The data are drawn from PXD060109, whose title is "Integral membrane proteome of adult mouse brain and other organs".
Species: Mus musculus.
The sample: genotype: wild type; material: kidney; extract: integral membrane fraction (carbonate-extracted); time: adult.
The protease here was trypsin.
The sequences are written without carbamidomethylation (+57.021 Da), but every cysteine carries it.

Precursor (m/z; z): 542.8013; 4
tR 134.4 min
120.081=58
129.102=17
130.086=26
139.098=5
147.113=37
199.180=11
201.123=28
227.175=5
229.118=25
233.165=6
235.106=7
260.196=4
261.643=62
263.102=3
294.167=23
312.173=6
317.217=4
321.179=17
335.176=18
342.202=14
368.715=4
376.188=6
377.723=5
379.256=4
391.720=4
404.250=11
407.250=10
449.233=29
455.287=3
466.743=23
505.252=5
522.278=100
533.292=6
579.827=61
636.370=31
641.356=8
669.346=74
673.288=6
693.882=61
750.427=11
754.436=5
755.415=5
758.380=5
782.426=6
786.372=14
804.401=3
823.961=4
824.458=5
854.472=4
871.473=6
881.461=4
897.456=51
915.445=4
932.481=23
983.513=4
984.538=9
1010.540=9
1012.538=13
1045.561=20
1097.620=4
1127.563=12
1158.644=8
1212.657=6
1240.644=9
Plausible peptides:
#1 RHLDFLDILLGARDESGIK (confidence 99%)
Mods: none
Elemental formula: C96H158N28O29
Matched intensity: 86%
Cleavages seen: 14 of 18
Order not shown by the fragments: R1-H2, G11-D14
Labelled peaks: imm(F) = 120.08, y1-H2O = 129.10, y1-NH3 = 130.09, y1 = 147.11, internal-IL-CO = 199.18, internal-LD-CO = 201.12, internal-IL = 227.18, internal-LD = 229.12, internal-DF-CO = 235.11, y2 = 260.20, b4^2 = 261.64, internal-DF = 263.10, b2 = 294.17, y3 = 317.22, b5^2 = 335.18, internal-LDI = 342.20, internal-LDF = 376.19, a3 = 379.26, b6^2 = 391.72, y4 = 404.25, b3 = 407.25, b7^2 = 449.23, internal-LDIL = 455.29, y9^2 = 466.74, b4-NH3 = 505.25, b4 = 522.28, y5 = 533.29, y11^2 = 579.83, y12^2 = 636.37, b5 = 669.35, y13^2 = 693.88, y14^2 = 750.43, a6 = 754.44, b6 = 782.43, y15^2 = 823.96, y15^2 M+1 = 824.46, b7 = 897.46, y9-NH3 = 915.45, y9 = 932.48, b8 = 1010.54, y10 = 1045.56, y11 = 1158.64